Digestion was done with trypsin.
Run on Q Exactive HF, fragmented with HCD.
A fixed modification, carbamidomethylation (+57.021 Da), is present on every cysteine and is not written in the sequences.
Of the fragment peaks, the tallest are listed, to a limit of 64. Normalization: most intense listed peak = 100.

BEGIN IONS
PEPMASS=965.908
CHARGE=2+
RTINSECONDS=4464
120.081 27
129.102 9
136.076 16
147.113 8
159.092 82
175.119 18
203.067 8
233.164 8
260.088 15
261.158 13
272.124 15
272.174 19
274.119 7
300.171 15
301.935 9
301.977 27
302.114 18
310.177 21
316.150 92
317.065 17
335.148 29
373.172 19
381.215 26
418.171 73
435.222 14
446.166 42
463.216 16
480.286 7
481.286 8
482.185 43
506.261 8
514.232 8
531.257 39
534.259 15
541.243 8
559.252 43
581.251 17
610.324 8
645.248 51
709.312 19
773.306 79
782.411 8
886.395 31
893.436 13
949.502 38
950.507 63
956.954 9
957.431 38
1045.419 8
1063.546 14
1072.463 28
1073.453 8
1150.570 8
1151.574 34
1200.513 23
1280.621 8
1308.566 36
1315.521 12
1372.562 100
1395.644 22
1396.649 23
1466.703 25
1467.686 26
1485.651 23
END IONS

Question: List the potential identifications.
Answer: GSDWLGDQDAIQYM[+15.9949]CR
Match confidence: confident, 99%

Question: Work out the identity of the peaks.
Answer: 136.076 [immonium Y], 159.092 [immonium W], 175.119 [y1], 260.088 [b3], 272.174 [int WL-CO], 274.119 [int DW-CO], 300.171 [int WL], 302.114 [int DW], 335.148 [y2], 418.171 [a4], 446.166 [b4], 482.185 [y3], 531.257 [a5], 541.243 [b5-H2O], 559.252 [b5], 581.251 [y4-CH4SO], 645.248 [y4], 709.312 [y5-CH4SO], 773.306 [y5], 886.395 [y6], 893.436 [y7-CH4SO], 957.431 [y7], 1045.419 [b10], 1072.463 [y8], 1200.513 [y9], 1308.566 [y11-CH4SO], 1372.562 [y11], 1485.651 [y12]
Further peaks fit a co-eluting peptide: SDLFADESNPAATEVAYK (2+, m/z 964.45): 147.113 [y1], 203.067 [b2], 310.177 [y2], 316.150 [b3], 381.215 [y3], 463.216 [b4], 534.259 [b5], 949.502 [y9], 1063.546 [y10], 1150.570 [y11]